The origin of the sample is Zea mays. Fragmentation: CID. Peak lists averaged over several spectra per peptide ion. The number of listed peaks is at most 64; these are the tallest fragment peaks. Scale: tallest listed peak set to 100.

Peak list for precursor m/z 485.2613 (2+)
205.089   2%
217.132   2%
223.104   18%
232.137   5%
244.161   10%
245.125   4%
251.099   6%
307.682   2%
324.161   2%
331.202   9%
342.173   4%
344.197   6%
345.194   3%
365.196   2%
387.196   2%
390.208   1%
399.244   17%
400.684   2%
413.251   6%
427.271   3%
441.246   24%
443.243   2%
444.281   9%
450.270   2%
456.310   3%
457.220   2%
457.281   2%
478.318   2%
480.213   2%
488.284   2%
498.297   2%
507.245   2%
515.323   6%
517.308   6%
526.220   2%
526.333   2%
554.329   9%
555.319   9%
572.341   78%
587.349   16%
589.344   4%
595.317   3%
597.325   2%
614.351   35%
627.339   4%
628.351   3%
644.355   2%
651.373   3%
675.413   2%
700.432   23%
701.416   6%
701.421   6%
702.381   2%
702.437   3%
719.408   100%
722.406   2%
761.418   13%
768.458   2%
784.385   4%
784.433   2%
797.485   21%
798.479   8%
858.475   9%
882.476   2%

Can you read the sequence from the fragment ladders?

Taking the precursor at m/z 485.2613 with its charge of 2+, we get a neutral mass of 968.508 Da.

y ladder (C-terminus first), start = water + proton (19.018):
y2 232.137: +213.119 = a gap that could be G + R, or N + V
y3 331.202: +99.065 = V
y4 444.281: +113.079 = L/I
y5 515.323: +71.042 = A
y6 572.341: +57.018 = G
y7 719.408: +147.067 = F
y8 882.476: +163.068 = Y
Step from the last y ion to MH+: 87.04 = S

The b-ion series, read from the N-terminus, with a start of 1.007 (one proton):
b2 251.099: +250.092 = a gap that could be C + F, or S + Y
b? 526.220: +275.121 = a gap that could be F + Q, or K + M(+15.99)

That gives SYFGALV[213.119]; these steps do not settle the rest. I and L are not distinguished.

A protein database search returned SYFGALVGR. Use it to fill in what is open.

GR weighs 213.123, for the gap of 213.119.
Whole peptide: calculated 968.508 Da, measured 968.508.

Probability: 99%
Labelled peaks: {"y2": 232.14, "y3": 331.20, "y4": 444.28, "y5": 515.32, "y6": 572.34, "y7": 719.41, "y8": 882.48, "b2": 251.10, "b5": 526.22, "y5-17": 498.30, "y6-17": 555.32, "y7-17": 702.38, "a2": 223.10}